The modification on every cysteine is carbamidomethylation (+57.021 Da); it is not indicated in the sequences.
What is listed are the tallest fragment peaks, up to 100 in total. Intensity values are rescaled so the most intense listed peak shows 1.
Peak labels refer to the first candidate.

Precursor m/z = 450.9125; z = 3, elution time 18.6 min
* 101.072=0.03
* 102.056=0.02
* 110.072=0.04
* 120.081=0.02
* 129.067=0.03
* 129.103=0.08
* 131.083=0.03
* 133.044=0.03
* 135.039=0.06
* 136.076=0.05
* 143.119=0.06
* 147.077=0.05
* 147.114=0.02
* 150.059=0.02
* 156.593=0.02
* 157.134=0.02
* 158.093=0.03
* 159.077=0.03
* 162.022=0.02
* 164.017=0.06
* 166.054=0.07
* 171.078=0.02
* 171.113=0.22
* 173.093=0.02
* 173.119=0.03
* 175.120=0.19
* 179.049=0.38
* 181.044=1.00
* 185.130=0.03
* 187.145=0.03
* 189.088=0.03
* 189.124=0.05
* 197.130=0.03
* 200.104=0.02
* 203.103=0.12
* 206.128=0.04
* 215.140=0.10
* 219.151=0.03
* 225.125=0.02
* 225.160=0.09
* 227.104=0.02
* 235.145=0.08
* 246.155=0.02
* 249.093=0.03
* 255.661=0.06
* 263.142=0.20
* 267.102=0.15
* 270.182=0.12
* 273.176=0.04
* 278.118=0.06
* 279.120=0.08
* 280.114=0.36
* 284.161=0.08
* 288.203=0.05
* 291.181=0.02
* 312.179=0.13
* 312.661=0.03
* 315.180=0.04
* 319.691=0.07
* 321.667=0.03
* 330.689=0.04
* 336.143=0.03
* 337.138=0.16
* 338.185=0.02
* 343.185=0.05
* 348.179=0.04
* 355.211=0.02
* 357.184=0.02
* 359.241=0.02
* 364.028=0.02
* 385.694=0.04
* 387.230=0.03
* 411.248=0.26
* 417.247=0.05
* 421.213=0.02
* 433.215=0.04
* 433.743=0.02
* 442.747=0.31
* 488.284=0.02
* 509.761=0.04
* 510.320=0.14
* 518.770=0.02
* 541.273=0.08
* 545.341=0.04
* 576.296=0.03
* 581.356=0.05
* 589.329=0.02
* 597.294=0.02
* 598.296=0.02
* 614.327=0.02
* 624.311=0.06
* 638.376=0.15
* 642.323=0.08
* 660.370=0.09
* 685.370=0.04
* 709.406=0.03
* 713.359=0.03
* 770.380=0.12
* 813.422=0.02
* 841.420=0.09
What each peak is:
175.120	y1
312.179	y2
156.593	y2 2+
411.248	y3
206.128	y3 2+
510.320	y4
255.661	y4 2+
581.356	y5
291.181	y5 2+
638.376	y6
319.691	y6 2+
355.211	y7 2+
159.077	b2
315.180	b3
158.093	b3 2+
541.273	b5
642.323	b6
321.667	b6 2+
713.359	b7
357.184	b7 2+
770.380	b8
385.694	b8 2+
841.420	b9
421.213	b9 2+
624.311	b6-H2O
312.661	b6-H2O 2+
348.179	b7-H2O 2+
131.083	a2
614.327	a6
685.370	a7
813.422	a9
200.104	internal AGA
270.182	internal AVV
102.056	Imm-E
110.072	Imm-H
Putative peptide: SARPETAGAVVHR
Posterior probability: 99%
Chemical formula: C56H95N21O18
Cleavages seen: 10 of 12
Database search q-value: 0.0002

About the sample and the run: The sample is from Marchantia polymorpha. Proteolysis: trypsin. MS2 spectra: HCD, acquired on Q Exactive.